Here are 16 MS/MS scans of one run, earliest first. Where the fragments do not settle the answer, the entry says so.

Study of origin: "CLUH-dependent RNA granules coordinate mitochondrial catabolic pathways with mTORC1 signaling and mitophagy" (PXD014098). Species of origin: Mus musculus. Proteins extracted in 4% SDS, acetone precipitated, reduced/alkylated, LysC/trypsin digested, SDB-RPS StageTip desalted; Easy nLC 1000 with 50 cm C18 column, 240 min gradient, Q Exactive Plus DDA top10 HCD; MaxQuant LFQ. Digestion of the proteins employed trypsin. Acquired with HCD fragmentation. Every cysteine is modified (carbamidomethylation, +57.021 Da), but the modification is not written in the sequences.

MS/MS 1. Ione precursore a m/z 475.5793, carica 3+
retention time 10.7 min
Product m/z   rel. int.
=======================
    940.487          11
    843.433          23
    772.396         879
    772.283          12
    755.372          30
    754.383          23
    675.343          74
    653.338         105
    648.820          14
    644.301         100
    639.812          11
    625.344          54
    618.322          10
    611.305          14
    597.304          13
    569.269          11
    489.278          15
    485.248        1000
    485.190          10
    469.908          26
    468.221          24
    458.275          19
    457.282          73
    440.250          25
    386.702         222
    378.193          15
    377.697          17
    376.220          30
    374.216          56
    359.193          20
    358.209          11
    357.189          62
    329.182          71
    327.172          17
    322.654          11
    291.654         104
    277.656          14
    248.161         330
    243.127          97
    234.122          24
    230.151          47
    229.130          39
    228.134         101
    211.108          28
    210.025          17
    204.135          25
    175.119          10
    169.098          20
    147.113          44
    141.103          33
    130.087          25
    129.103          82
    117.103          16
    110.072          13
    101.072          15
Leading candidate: RAEQPAPGEREGK (very high)
Modified residues: none | Elemental formula: C58H97N21O21 | Precursor mass error: -0.5 ppm | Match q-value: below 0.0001 | Protein match: La ribonucleoprotein 1B (Larp1b, F6U5V1) | Neutral mass: 1423.716 Da
Ion assignments: {"101.072": "Imm-Q", "129.103": "y1-H2O", "130.087": "y1-NH3", "141.103": "internal-PA-CO", "147.113": "y1", "169.098": "internal-PA", "204.135": "y2", "234.122": "b4-H2O^2", "243.127": "b4^2", "291.654": "b5^2", "327.172": "b6^2", "357.189": "b3", "377.697": "y7-H2O^2", "386.702": "y7^2", "468.221": "b4-NH3", "469.908": "parent-NH3^3", "485.248": "b4", "489.278": "y4", "569.269": "internal-PGERE", "611.305": "b11^2", "618.322": "y5", "625.344": "a6", "639.812": "b12^2", "653.338": "b6", "675.343": "y6", "754.383": "y7-H2O", "755.372": "y7-NH3", "772.396": "y7", "843.433": "y8", "940.487": "y9"}

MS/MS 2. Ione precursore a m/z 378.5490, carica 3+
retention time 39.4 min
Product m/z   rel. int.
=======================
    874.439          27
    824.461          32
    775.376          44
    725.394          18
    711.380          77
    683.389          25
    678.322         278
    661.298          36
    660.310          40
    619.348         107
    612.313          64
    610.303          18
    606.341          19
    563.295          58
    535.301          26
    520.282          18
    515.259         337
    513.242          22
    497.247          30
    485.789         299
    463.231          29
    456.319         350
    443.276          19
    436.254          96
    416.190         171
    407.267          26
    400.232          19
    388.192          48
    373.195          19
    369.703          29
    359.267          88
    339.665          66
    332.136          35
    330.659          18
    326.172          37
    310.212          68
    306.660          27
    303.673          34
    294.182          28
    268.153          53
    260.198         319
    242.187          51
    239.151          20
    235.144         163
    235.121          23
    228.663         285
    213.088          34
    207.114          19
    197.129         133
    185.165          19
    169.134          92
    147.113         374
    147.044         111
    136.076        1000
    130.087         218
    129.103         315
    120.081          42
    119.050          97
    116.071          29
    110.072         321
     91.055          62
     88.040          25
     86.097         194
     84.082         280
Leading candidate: YVRGSDPVLK (very high)
Modified residues: none | Elemental formula: C51H84N14O15 | Precursor mass error: +1.0 ppm | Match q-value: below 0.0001 | Protein match: Selenoprotein F (Selenof, Q9ERR7) | Neutral mass: 1132.625 Da
Ion assignments: {"84.082": "Imm-K-NH3", "86.097": "Imm-L/I", "88.040": "Imm-D", "129.103": "y1-H2O", "130.087": "y1-NH3", "136.076": "Imm-Y", "147.113": "y1", "169.134": "internal-PV-CO", "197.129": "internal-PV", "213.088": "internal-DP", "228.663": "y4^2", "235.144": "a2", "242.187": "y2-H2O", "260.198": "y2", "310.212": "internal-PVL", "330.659": "b6-H2O^2", "339.665": "b6^2", "359.267": "y3", "388.192": "b7^2", "400.232": "internal-VRGS", "416.190": "internal-RGSD", "436.254": "y8^2", "456.319": "y4", "485.789": "y9^2", "535.301": "a5", "563.295": "b5", "660.310": "b6-H2O", "661.298": "b6-NH3", "678.322": "b6", "775.376": "b7", "874.439": "b8"}

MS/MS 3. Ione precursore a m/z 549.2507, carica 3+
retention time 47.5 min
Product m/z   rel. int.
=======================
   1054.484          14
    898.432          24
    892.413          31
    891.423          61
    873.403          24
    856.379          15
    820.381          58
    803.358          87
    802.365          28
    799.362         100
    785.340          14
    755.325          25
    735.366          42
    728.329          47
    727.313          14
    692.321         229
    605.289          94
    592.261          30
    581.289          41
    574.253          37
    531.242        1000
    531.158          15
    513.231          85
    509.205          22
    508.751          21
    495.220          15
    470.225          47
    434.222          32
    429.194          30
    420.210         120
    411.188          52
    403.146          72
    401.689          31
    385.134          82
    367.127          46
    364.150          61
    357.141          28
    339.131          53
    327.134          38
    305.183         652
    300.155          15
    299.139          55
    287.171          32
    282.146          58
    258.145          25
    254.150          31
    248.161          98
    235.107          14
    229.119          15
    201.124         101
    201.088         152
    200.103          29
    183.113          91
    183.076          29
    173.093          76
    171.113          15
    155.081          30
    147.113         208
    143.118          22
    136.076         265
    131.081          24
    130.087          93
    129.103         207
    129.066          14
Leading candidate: EVAEYYAQSGNSAEK (very high)
Modified residues: none | Elemental formula: C70H104N18O28 | Precursor mass error: +2.1 ppm | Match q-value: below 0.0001 | Protein match: Acyl-CoA dehydrogenase family member 11 (Acad11, Q80XL6) | Neutral mass: 1644.730 Da
Ion assignments: {"129.103": "y1-H2O", "130.087": "y1-NH3", "136.076": "Imm-Y", "143.118": "internal-VA-CO", "147.113": "y1", "171.113": "internal-VA", "173.093": "internal-AE-CO", "183.076": "internal-AE-H2O", "200.103": "internal-AQ", "201.088": "internal-AE", "201.124": "a2", "229.119": "b2", "235.107": "internal-YA", "258.145": "y2-H2O", "282.146": "b3-H2O", "299.139": "internal-YY-CO", "300.155": "b3", "327.134": "internal-YY", "364.150": "internal-AEY", "401.689": "y8-H2O^2", "411.188": "b4-H2O", "429.194": "b4", "434.222": "y4", "531.242": "y5-NH3", "574.253": "b5-H2O", "592.261": "b5", "605.289": "y6", "692.321": "y7", "755.325": "b6", "802.365": "y8-H2O", "803.358": "y8-NH3", "820.381": "y8", "873.403": "y9-H2O", "891.423": "y9", "1054.484": "y10"}

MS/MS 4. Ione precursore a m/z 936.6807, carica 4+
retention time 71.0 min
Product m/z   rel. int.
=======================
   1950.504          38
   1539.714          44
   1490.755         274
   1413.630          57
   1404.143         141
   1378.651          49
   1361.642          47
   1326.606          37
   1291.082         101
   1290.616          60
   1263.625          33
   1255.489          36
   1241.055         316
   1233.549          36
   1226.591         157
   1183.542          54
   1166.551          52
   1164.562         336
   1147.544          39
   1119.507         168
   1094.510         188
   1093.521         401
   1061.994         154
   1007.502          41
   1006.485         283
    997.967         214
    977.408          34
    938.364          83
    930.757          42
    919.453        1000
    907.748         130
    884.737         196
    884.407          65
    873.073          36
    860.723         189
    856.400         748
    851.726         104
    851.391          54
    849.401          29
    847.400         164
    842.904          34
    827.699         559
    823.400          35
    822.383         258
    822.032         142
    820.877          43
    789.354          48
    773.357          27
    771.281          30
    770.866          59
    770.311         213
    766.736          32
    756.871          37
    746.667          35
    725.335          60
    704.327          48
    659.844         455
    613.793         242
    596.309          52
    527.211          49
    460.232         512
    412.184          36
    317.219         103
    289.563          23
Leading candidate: LHREFHHGPDPTDTAPGEQDQDVASSPPESSFQK (high)
Modified residues: none | Elemental formula: C160H235N47O58 | Precursor mass error: +1.4 ppm | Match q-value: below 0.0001 | Protein match: Endoplasmic reticulum resident protein 44 (Erp44, Q9D1Q6) | Neutral mass: 3742.694 Da
Ion assignments: {"412.184": "internal-PGEQ", "460.232": "y8^2", "527.211": "internal-PGEQD", "596.309": "y5", "613.793": "b10^2", "704.327": "b12-NH3^2", "725.335": "y6", "746.667": "b20^3", "789.354": "b21^3", "820.877": "b14^2", "822.383": "y7", "827.699": "b22^3", "847.400": "b15-H2O^2", "856.400": "b15^2", "860.723": "b23^3", "884.407": "b24^3", "884.737": "b24^3+i", "919.453": "y8", "997.967": "b18^2", "1006.485": "y9", "1061.994": "b19^2", "1093.521": "y10", "1094.510": "b9-NH3", "1119.507": "b20^2", "1147.544": "y11-NH3", "1164.562": "y11", "1183.542": "b21^2", "1226.591": "b10", "1241.055": "b22^2", "1263.625": "y12", "1361.642": "y13-NH3", "1378.651": "y13", "1404.143": "b26-H2O^2", "1539.714": "b13"}

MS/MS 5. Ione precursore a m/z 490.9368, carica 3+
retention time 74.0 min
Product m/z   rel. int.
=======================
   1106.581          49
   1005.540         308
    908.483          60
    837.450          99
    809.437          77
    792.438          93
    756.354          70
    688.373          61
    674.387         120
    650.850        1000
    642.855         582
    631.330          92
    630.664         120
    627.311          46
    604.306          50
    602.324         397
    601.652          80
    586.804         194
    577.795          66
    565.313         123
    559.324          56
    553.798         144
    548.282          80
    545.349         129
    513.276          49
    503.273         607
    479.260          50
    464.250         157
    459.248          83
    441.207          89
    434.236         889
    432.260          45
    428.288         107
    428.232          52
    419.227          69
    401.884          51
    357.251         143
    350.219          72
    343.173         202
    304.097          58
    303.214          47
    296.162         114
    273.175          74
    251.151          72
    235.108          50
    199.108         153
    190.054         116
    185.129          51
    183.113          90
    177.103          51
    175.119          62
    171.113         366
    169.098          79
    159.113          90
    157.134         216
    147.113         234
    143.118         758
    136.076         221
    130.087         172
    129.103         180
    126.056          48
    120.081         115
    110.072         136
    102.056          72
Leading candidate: AVPPTPAYELREK (very high)
Modified residues: none | Elemental formula: C67H107N17O20 | Precursor mass error: +0.5 ppm | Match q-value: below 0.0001 | Protein match: Malonyl-CoA decarboxylase, mitochondrial (Mlycd, Q99J39) | Neutral mass: 1469.789 Da
Ion assignments: {"102.056": "Imm-E", "129.103": "y1-H2O", "130.087": "y1-NH3", "136.076": "Imm-Y", "143.118": "a2", "147.113": "y1", "169.098": "internal-PA", "171.113": "b2", "199.108": "internal-PT", "235.108": "internal-AY", "273.175": "y4^2", "296.162": "internal-PPT", "401.884": "y10^3", "419.227": "y6^2", "432.260": "y3", "434.236": "y11^3", "464.250": "internal-PPTPA", "503.273": "y8^2", "553.798": "y9^2", "602.324": "y10^2", "650.850": "y11^2", "674.387": "y5", "837.450": "y6", "908.483": "y7", "1005.540": "y8", "1106.581": "y9"}
Likely also present: HLVESTNEMAPLK [z=3] - b2 251.151, b3 350.219, y3 357.251, y4 428.288, b4 479.260, y6 688.373

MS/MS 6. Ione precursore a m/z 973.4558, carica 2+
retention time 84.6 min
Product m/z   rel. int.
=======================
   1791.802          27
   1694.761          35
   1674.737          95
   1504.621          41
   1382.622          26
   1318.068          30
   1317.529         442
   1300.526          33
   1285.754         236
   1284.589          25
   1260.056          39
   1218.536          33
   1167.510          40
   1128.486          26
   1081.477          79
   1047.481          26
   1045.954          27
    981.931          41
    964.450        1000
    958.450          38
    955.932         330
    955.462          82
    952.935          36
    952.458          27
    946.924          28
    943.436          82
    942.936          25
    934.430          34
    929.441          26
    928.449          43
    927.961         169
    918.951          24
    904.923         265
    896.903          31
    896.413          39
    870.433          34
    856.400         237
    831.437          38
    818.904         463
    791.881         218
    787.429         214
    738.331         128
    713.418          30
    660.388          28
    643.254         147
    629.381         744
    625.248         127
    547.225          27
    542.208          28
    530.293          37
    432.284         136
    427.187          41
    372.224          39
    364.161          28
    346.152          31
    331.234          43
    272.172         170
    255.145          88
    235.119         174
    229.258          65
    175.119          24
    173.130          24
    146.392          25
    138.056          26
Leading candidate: HPESNFCSRSDLLMPR (high)
Modified residues: only the fixed ones | Elemental formula: C81H128N26O26S2 | Precursor mass error: +1.8 ppm | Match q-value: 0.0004 | Protein match: Alcohol dehydrogenase 1 (Adh1, P00329) | Neutral mass: 1944.897 Da
Ion assignments: {"175.119": "y1", "235.119": "b2", "255.145": "y2-NH3", "272.172": "y2", "346.152": "b3-H2O", "364.161": "b3", "547.225": "b5-H2O", "629.381": "y5", "791.881": "y13^2", "831.437": "y7", "856.400": "y14^2", "896.413": "y15-NH3^2", "904.923": "y15^2", "964.450": "parent-H2O^2", "1317.529": "b11", "1674.737": "b14", "1694.761": "y14-NH3", "1791.802": "y15-NH3"}

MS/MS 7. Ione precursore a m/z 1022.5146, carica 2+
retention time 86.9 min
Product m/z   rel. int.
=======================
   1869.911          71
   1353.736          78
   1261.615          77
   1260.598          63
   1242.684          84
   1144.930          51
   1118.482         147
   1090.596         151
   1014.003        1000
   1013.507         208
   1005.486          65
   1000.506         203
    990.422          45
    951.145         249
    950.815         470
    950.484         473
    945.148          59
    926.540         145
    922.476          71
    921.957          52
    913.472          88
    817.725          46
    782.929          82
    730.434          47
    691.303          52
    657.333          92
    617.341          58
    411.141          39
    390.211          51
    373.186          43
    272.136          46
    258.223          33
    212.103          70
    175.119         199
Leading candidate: MSMANRGQNQPVLNITNR (high)
Modified residues: none | Elemental formula: C82H142N30O27S2 | Precursor mass error: +2.2 ppm | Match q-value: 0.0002 | Protein match: Carbamoyl-phosphate synthase [ammonia], mitochondrial (Cps1, Q8C196) | Neutral mass: 2043.015 Da
Ion assignments: {"175.119": "y1", "272.136": "y2-NH3", "373.186": "y3-NH3", "390.211": "y3", "617.341": "y5", "691.303": "b6", "730.434": "y6", "913.472": "y16^2", "926.540": "y8", "990.422": "b9", "1013.507": "parent-H2O^2", "1014.003": "parent-NH3^2", "1118.482": "b10", "1353.736": "y12", "1869.911": "b17"}

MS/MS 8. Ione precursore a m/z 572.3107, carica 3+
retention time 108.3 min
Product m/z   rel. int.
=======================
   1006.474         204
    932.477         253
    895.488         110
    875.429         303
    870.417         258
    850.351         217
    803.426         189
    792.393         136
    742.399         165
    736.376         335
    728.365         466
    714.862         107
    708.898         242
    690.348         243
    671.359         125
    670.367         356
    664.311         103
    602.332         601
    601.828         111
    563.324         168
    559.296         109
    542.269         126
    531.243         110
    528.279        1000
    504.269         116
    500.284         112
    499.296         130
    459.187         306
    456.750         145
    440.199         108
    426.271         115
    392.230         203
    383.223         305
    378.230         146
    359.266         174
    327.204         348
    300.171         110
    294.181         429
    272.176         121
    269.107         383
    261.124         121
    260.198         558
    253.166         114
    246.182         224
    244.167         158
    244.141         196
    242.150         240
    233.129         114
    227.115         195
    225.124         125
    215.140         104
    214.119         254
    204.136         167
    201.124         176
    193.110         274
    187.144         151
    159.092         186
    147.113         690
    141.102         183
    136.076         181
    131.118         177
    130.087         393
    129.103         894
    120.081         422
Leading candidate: SRPSNKLEIWEDLK (very high)
Modified residues: none | Elemental formula: C76H123N21O24 | Precursor mass error: +3.1 ppm | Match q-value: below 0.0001 | Protein match: Peroxisomal biogenesis factor 3 (Pex3, Q9QXY9) | Neutral mass: 1713.910 Da
Ion assignments: {"129.103": "y1-H2O", "130.087": "y1-NH3", "147.113": "y1", "159.092": "Imm-W", "227.115": "b2-NH3", "244.141": "b2", "260.198": "y2", "383.223": "b7-H2O^2", "392.230": "b7^2", "456.750": "b8^2", "504.269": "y4", "542.269": "b5", "670.367": "b6", "690.348": "y5", "728.365": "b12^2", "803.426": "y6", "932.477": "y7"}

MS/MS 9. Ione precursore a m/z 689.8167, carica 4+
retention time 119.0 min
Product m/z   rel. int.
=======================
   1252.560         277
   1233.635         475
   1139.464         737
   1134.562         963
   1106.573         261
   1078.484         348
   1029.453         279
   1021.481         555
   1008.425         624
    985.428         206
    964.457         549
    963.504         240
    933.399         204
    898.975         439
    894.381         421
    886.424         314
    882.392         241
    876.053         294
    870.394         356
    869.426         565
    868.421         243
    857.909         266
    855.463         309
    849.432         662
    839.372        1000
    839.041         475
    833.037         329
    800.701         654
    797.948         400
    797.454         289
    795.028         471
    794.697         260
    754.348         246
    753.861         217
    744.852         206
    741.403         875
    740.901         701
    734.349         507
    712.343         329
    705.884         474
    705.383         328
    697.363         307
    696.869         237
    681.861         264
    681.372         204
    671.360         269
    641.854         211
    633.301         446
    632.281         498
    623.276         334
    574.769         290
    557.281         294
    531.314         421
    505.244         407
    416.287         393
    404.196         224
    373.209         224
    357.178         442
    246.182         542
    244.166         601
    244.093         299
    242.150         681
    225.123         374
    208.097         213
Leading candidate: LQDPFSVYRCHTIMNCTQTCPK (very high)
Modified residues: only the fixed ones | Elemental formula: C116H182N34O36S4 | Precursor mass error: +1.4 ppm | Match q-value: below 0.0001 | Protein match: Succinate dehydrogenase [ubiquinone] iron-sulfur subunit, mitochondrial (Sdhb, Q9CQA3) | Neutral mass: 2755.238 Da
Ion assignments: {"225.123": "b2-NH3", "242.150": "b2", "244.166": "y2", "357.178": "b3", "404.196": "y3", "505.244": "y4", "633.301": "y5", "734.349": "y6", "800.701": "y19^3", "839.041": "y20^3", "839.372": "y20^3+i", "894.381": "y7", "985.428": "y15^2", "1008.425": "y8", "1078.484": "y17^2", "1106.573": "b9", "1139.464": "y9", "1252.560": "y10"}

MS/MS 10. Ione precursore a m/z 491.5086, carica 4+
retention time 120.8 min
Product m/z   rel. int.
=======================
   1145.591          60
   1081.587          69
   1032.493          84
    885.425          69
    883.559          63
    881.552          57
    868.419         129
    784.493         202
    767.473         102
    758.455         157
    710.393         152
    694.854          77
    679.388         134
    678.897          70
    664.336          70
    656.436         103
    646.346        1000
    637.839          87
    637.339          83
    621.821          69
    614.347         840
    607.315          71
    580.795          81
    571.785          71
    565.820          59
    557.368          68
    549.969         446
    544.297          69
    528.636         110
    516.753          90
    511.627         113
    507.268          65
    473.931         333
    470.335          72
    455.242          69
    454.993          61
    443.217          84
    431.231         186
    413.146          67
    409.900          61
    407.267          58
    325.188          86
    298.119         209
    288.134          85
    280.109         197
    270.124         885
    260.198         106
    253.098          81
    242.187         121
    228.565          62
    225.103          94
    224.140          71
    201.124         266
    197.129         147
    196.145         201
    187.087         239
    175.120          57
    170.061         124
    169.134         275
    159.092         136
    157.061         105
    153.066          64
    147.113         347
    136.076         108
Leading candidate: EWDLKPM(ox)ADRAQVFLK (high)
Modified residues: oxidation on M7 | Elemental formula: C89H139N23O25S | Precursor mass error: +1.0 ppm | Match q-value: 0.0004 | Protein match: Delta-1-pyrroline-5-carboxylate dehydrogenase, mitochondrial (Aldh4a1, Q8CHT0) | Neutral mass: 1962.005 Da
Ion assignments: {"147.113": "y1", "159.092": "Imm-W", "242.187": "y2-H2O", "260.198": "y2", "288.134": "a2", "298.119": "b2-H2O", "407.267": "y3", "413.146": "b3-H2O", "431.231": "y11^3", "473.931": "y12^3", "511.627": "y13^3", "549.969": "y14^3", "614.347": "y11-CH4SO^2", "637.339": "y11-H2O^2", "637.839": "y11-NH3^2", "646.346": "y11^2", "710.393": "y12^2"}

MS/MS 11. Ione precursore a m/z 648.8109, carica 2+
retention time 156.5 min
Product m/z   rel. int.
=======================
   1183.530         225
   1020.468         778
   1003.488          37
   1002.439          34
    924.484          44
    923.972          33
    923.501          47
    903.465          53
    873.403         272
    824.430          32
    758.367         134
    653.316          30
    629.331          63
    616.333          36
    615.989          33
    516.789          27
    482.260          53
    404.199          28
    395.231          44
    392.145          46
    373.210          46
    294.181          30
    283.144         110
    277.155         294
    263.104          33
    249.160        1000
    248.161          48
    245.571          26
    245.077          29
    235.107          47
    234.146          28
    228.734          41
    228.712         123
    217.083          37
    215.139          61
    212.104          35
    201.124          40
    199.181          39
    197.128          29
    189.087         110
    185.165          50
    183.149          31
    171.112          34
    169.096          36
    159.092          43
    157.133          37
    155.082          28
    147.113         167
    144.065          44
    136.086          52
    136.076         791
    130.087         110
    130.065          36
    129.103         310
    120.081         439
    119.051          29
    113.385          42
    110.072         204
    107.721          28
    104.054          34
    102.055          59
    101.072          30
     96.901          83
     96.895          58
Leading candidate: IYFDEFSFTK (very high)
Modified residues: none | Elemental formula: C64H85N11O18 | Precursor mass error: -0.1 ppm | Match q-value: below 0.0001 | Protein match: Vascular non-inflammatory molecule 3 (Vnn3, Q9QZ25) | Neutral mass: 1295.607 Da
Ion assignments: {"102.055": "Imm-E", "120.081": "Imm-F", "129.103": "y1-H2O", "130.087": "y1-NH3", "136.076": "Imm-Y", "147.113": "y1", "217.083": "internal-DE-CO", "235.107": "internal-FS", "245.077": "internal-DE", "248.161": "y2", "249.160": "a2", "263.104": "internal-FD", "277.155": "b2", "392.145": "internal-FDE", "395.231": "y3", "482.260": "y4", "629.331": "y5", "758.367": "y6", "873.403": "y7", "1020.468": "y8", "1183.530": "y9"}

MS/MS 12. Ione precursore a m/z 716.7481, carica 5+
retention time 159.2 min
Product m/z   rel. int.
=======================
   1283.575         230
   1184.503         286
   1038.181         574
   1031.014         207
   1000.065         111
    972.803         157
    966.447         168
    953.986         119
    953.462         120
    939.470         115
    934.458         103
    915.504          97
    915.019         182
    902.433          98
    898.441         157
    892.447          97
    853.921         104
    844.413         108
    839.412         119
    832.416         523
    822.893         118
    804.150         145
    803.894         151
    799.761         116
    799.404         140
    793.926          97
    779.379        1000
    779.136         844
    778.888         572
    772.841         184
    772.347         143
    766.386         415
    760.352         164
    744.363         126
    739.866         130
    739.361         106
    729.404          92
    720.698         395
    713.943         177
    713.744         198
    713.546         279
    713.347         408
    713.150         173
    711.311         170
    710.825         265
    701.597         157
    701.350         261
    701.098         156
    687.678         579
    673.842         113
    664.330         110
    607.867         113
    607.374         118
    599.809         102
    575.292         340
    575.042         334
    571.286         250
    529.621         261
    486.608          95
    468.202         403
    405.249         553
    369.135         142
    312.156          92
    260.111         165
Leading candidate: HACVPVDFEEVHVSSNADEEDIRNAIMAIRR (high)
Modified residues: only the fixed ones | Elemental formula: C150H239N47O51S2 | Precursor mass error: +1.3 ppm | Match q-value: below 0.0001 | Protein match: Isocitrate dehydrogenase [NAD] subunit gamma 1, mitochondrial (Idh3g, P70404) | Neutral mass: 3578.704 Da
Ion assignments: {"312.156": "internal-PVD", "369.135": "b3", "405.249": "y10^3", "468.202": "b4", "486.608": "y12^3", "529.621": "y13^3", "607.374": "y10^2", "664.330": "b6", "687.678": "y18^3", "710.825": "b12^2", "713.150": "parent-H2O^5", "713.347": "parent-NH3^5", "713.546": "parent-NH3^5+i", "713.744": "parent-NH3^5+2i", "713.943": "parent-NH3^5+3i", "720.698": "y19^3", "729.404": "y12^2", "760.352": "b13^2", "766.386": "y20^3", "793.926": "y13^2", "799.404": "y21^3", "934.458": "y24^3", "972.803": "y25^3", "1031.014": "y18^2", "1038.181": "y27^3", "1184.503": "b10", "1283.575": "b11"}

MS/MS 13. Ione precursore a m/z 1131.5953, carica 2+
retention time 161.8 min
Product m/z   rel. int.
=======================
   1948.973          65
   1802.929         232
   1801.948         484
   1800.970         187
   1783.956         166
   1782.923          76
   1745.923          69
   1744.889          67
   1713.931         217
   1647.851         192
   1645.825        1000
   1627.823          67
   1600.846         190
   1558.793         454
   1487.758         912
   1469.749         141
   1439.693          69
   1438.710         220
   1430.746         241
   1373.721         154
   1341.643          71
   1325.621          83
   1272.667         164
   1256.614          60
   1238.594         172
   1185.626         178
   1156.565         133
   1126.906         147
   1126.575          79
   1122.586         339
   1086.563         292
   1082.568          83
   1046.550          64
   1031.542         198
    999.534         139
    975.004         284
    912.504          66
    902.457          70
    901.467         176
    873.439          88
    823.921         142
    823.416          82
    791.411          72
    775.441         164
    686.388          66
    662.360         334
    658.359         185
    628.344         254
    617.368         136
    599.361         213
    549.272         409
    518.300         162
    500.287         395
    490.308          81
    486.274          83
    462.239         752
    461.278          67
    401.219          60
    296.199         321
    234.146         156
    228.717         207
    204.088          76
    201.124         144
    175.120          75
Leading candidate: VTIFGVSAGGTSVSSHILSPMSK (very high)
Modified residues: none | Elemental formula: C99H164N26O32S | Precursor mass error: +1.5 ppm | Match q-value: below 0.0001 | Protein match: Pyrethroid hydrolase Ces2a (Ces2a, Q8QZR3) | Neutral mass: 2261.176 Da
Ion assignments: {"201.124": "b2", "234.146": "y2", "296.199": "b3-H2O", "461.278": "b4", "462.239": "y4", "490.308": "a5", "500.287": "b5-H2O", "518.300": "b5", "549.272": "y5", "599.361": "b6-H2O", "617.368": "b6", "662.360": "y6", "686.388": "b7-H2O", "775.441": "b8", "823.416": "y17^2", "823.921": "y17^2+i", "901.467": "y19^2", "912.504": "y8", "975.004": "y20^2", "999.534": "y9", "1031.542": "y21^2", "1086.563": "y10", "1122.586": "parent-H2O^2", "1185.626": "y11", "1272.667": "y12", "1373.721": "y13", "1430.746": "y14", "1469.749": "b16-H2O", "1487.758": "b16", "1558.793": "y16", "1600.846": "b17", "1627.823": "y17-H2O", "1645.825": "y17", "1713.931": "b18", "1744.889": "y18", "1782.923": "b19-H2O", "1800.970": "b19", "1948.973": "y20"}

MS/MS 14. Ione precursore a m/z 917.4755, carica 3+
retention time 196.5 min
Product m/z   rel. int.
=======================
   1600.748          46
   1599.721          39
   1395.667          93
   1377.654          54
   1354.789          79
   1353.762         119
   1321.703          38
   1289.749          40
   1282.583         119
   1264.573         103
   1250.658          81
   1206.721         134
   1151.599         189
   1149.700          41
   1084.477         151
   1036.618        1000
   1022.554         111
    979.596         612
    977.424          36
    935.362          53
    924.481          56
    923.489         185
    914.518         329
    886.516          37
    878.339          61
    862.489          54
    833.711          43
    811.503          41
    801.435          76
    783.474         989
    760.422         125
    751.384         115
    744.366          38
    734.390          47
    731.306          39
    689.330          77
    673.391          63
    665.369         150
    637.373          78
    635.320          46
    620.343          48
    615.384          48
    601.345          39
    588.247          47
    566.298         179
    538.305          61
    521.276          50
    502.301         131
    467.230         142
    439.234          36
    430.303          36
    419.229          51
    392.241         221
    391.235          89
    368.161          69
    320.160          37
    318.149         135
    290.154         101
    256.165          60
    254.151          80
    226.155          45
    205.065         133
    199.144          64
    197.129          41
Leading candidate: ADRIITMLPSSMNAVEVYSGANGILK (low)
Neutral mass: 2749.405 Da
Ion assignments: {"430.303": "y4", "439.234": "b4-NH3", "615.384": "y6", "751.384": "b14^2", "801.435": "b7", "914.518": "b8"}

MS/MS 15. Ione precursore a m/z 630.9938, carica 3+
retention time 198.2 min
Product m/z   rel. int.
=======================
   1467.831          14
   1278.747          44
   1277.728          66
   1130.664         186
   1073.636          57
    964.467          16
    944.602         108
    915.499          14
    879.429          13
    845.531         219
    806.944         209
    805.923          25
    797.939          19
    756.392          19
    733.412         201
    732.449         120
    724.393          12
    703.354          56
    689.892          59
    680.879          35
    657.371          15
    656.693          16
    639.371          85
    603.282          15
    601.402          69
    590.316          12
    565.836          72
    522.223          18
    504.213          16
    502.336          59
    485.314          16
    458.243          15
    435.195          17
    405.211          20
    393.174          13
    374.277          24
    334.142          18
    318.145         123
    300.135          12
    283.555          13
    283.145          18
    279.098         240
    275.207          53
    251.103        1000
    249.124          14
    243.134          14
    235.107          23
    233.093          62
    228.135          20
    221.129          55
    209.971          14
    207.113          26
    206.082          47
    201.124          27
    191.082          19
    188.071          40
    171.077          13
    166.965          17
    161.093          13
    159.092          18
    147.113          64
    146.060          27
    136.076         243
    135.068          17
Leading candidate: DYFSTFGEVLMVQVKK (very high)
Modified residues: none | Elemental formula: C88H135N19O25S | Precursor mass error: -0.1 ppm | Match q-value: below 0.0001 | Protein match: TAR DNA-binding protein 43 (Tardbp, Q921F2) | Neutral mass: 1889.960 Da
Ion assignments: {"136.076": "Imm-Y", "147.113": "y1", "207.113": "internal-FS-CO", "221.129": "internal-TF-CO", "228.135": "internal-VQ", "235.107": "internal-FS", "249.124": "internal-TF", "251.103": "a2", "275.207": "y2", "279.098": "b2", "334.142": "internal-FGE", "374.277": "y3", "458.243": "internal-MVQV", "485.314": "y4-NH3", "502.336": "y4", "565.836": "y10^2", "601.402": "y5", "639.371": "y11^2", "680.879": "y12-H2O^2", "689.892": "y12^2", "724.393": "y13-H2O^2", "732.449": "y6", "733.412": "y13^2", "797.939": "y14-H2O^2", "806.944": "y14^2", "845.531": "y7", "944.602": "y8", "1073.636": "y9", "1130.664": "y10", "1277.728": "y11"}

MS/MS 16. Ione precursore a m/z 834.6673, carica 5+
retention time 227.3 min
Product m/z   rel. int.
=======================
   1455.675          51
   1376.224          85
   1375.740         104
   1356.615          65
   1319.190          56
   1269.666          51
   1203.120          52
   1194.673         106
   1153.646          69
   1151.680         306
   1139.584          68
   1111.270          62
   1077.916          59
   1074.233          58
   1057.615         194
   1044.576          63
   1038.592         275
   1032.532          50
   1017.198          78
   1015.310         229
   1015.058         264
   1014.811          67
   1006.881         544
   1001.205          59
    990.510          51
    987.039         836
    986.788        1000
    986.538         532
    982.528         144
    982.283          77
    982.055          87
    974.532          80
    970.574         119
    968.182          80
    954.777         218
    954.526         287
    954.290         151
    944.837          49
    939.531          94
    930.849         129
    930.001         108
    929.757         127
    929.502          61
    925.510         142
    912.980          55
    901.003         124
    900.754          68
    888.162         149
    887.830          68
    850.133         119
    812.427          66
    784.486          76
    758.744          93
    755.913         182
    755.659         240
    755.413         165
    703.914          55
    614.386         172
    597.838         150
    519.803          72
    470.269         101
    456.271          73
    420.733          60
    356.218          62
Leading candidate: LLEVDNRVVLPMELPIRMLISSEDVLHSWAVPSLGLK (high)
Modified residues: none | Elemental formula: C189H314N48O53S2 | Precursor mass error: +5.0 ppm | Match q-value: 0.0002 | Neutral mass: 4168.300 Da
Ion assignments: {"356.218": "b3", "420.733": "b7^2", "470.269": "b8^2", "519.803": "b9^2", "597.838": "y11^2", "614.386": "y6", "703.914": "y13^2", "784.486": "y8", "850.133": "y23^3", "887.830": "y24^3", "888.162": "y24^3+i", "912.980": "y17^2", "930.849": "y25^3", "939.531": "b8", "970.574": "y9", "974.532": "y26^3", "1006.881": "y27^3", "1038.592": "b9", "1044.576": "y28^3", "1057.615": "y10", "1151.680": "b10", "1194.673": "y11"}